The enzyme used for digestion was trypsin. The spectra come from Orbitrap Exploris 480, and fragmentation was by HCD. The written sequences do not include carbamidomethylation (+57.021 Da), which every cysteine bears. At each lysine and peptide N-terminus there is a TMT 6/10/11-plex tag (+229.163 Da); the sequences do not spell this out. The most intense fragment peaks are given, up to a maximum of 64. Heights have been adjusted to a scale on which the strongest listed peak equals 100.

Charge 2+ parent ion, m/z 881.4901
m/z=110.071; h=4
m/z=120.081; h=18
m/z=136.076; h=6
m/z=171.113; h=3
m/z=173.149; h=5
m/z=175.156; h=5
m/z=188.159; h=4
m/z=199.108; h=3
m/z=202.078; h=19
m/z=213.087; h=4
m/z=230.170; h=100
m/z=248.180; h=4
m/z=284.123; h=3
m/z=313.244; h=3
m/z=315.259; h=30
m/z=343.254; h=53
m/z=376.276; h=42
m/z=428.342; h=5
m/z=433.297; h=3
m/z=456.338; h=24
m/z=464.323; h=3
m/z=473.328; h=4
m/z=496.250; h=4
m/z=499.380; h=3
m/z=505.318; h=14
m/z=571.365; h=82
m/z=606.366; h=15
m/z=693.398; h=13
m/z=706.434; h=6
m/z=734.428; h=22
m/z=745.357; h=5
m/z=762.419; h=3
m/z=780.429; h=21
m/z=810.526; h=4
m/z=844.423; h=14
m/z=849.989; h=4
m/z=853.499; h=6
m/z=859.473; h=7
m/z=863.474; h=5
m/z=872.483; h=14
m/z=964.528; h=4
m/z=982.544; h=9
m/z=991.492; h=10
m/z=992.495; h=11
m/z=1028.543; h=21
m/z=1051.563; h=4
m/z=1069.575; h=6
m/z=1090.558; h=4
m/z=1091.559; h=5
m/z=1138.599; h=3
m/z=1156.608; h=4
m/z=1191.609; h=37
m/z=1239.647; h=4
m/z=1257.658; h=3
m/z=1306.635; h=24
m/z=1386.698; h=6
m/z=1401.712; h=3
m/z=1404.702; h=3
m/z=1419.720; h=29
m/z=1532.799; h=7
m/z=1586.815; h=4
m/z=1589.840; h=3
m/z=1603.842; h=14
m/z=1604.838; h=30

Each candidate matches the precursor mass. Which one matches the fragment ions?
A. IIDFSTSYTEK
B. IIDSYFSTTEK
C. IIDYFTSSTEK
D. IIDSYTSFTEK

Which one? C, IIDYFTSSTEK.

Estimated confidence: high, 99%
What each peak is:
* 376.276 = y1 +K
* 505.318 = y2 +E
* 606.366 = y3 +T
* 693.398 = y4 +S
* 780.429 = y5 +S
* 1028.543 = y7 +FT
* 1191.609 = y8 +Y
* 1306.635 = y9 +D
* 1419.720 = y10 +I
* 343.254 = b1 +I
* 456.338 = b2 +I
* 571.365 = b3 +D
* 734.428 = b4 +Y
* 982.544 = b6 +FT
* 1069.575 = b7 +S
* 1156.608 = b8 +S
* 1257.658 = b9 +T
* 1386.698 = b10 +E
* 762.419 = y5-18
* 1401.712 = y10-18
* 964.528 = b6-18
* 1051.563 = b7-18
* 1138.599 = b8-18
* 1239.647 = b9-18
* 315.259 = a1
* 428.342 = a2
* 706.434 = a4
* 872.483 = precursor-18^2+
* 120.081 = imm. F
* 136.076 = imm. Y
* 230.170 = intact tag